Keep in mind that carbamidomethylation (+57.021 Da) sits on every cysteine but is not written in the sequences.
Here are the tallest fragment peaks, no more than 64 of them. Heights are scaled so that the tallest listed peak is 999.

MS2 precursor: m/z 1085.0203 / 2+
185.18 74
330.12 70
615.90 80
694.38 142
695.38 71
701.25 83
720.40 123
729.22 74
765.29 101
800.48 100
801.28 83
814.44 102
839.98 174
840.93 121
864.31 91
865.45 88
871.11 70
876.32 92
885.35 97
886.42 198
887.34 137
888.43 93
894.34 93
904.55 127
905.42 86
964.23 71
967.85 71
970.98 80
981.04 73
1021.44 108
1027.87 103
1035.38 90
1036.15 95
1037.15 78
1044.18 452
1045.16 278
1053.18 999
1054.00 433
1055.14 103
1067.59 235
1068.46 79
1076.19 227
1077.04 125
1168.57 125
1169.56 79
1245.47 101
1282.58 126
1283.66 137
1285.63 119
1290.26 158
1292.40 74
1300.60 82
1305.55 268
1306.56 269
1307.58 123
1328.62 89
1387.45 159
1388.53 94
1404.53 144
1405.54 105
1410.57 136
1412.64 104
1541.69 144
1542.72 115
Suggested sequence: not identified
Observed mass: 2168.026 Da

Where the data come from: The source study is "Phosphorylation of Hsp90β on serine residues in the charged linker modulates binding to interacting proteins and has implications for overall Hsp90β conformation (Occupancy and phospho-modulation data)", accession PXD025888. The biological source of the sample is Homo sapiens. Acquired on Orbitrap Fusion. Expect fragment mass errors of up to 0.5 m/z.